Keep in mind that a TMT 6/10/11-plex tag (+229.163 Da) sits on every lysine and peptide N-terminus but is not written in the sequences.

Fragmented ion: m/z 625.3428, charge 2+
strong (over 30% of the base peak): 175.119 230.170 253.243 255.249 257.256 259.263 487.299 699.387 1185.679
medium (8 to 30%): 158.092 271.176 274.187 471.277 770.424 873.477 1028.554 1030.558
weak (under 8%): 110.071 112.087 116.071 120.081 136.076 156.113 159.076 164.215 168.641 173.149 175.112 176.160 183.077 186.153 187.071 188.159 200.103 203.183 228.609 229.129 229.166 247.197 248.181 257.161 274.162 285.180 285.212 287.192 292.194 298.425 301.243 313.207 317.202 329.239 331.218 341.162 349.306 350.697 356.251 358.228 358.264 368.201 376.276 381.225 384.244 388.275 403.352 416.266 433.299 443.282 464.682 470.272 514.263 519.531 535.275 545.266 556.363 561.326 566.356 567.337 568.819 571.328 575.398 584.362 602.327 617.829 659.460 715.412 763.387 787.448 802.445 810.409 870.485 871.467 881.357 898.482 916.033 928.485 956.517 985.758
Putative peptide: M[Oxidation]ASIDAQLR
P(correct): 99%
Also possible: none in contention
Modifications: oxidation on M1
Chemical formula: C49[13C]4H93N14[15N]O17S
Error: +0.9 ppm
Share of listed intensity explained: 33%
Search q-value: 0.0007
Stretches of unproven order: Q7-L8
Fragment ions: [(112.087, "imm R-NH3"), (158.092, "y1-NH3"), (175.119, "y1"), (230.170, "tag ion"), (271.176, "y2-NH3"), (384.244, "b2-CH4SO"), (416.266, "y3"), (470.272, "y4-NH3"), (471.277, "b3-CH4SO"), (487.299, "y4"), (535.275, "b3"), (584.362, "b4-CH4SO"), (602.327, "y5"), (699.387, "b5-CH4SO"), (715.412, "y6"), (763.387, "b5"), (770.424, "b6-CH4SO"), (802.445, "y7"), (873.477, "y8"), (898.482, "b7-CH4SO")]

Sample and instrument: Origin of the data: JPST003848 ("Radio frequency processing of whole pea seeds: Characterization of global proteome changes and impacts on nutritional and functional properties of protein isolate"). Origin (species): Lathyrus oleraceus subsp. oleraceus. Conditions of this sample: material: seed protein isolate. Peptides were generated by digestion with trypsin. Instrument: Q Exactive.